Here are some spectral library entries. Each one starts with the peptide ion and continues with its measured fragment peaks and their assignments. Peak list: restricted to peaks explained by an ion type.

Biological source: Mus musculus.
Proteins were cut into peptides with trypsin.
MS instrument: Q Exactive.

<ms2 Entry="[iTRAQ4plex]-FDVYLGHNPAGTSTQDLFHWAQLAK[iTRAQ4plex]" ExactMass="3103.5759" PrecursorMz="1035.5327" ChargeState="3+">
<mz>110.071 120.081 136.076 145.108 159.092 167.092 195.088 212.103 252.109 264.183 283.141 285.134 291.214 292.177 296.150 308.173 309.130 324.146 362.251 398.219 407.204 475.334 478.279 506.272 545.776 585.385 586.369 603.395 641.342 669.337 674.432 782.419 839.443 860.508 924.435 948.510 976.504 997.566 1090.543</mz>
<intensity>62 12 6 31 11 6 13 7 12 8 6 11 51 23 8 7 16 12 62 7 100 23 12 83 17 7 20 17 23 70 43 23 30 32 13 14 11 19 22</intensity>
<label>"imm H" "imm F" "imm Y" "tag ion" "imm W" "int. GH-CO" "int. GH" "int. NP" "int. HN" "a1" "int. NPA" "int. FH" "y1" "b1" "int. HW-CO" "int. LGH" "int. GHN" "int. HW" "y2" "int. LFH" "b2" "y3" "a3" "b3" "b8 2+" "y4-H2O" "y4-NH3" "y4" "a4" "b4" "y5" "b5" "b6" "y6" "b16 2+" "a7" "b7" "y7" "b8"</label>
</ms2>
Assignment confidence: confident

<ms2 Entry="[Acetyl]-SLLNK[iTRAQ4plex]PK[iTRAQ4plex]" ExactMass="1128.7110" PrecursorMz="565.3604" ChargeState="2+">
<mz>145.108 225.124 243.134 291.215 356.218 370.258 379.245 387.758 388.268 444.300 500.332 500.842 556.360 556.853 660.467 714.464 742.459 757.483 774.509 887.593</mz>
<intensity>31 37 9 36 5 17 4 15 100 21 4 11 4 7 8 8 18 5 20 11</intensity>
<label>"tag ion" "b2-H2O" "b2" "y1" "b3" "y2-H2O" "y4-NH3 2+" "y4 2+" "y2" "y5 2+" "int. LNK[iTRAQ4plex]" "y6 2+" "parent-H2O 2+" "parent-NH3 2+" "y3" "a5" "b5" "y4-NH3" "y4" "y5"</label>
</ms2>
Assignment confidence: confident

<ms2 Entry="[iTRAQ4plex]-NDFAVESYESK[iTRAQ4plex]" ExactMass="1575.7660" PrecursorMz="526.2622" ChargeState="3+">
<mz>102.055 120.081 136.076 145.109 223.108 229.118 251.103 259.153 265.118 291.215 293.113 360.236 374.180 378.247 489.280 493.254 507.290 521.248 564.291 592.285 663.360 670.354 691.354 739.376 757.386 820.398 868.418 886.430 889.418 907.429</mz>
<intensity>10 4 57 8 21 3 3 4 5 31 4 3 31 70 27 9 37 46 9 100 6 13 32 3 15 12 4 4 10 4</intensity>
<label>"imm E" "imm F" "imm Y" "tag ion" "int. SY-CO" "int. VE" "int. SY" "b1" "int. YE-CO" "y1" "int. YE" "y2-H2O" "b2" "y2" "y3-H2O" "y7 2+" "y3" "b3" "a4" "b4" "a5" "y4" "b5" "y5-H2O" "y5" "b6" "y6-H2O" "y6" "b7-H2O" "b7"</label>
</ms2>
Assignment confidence: confident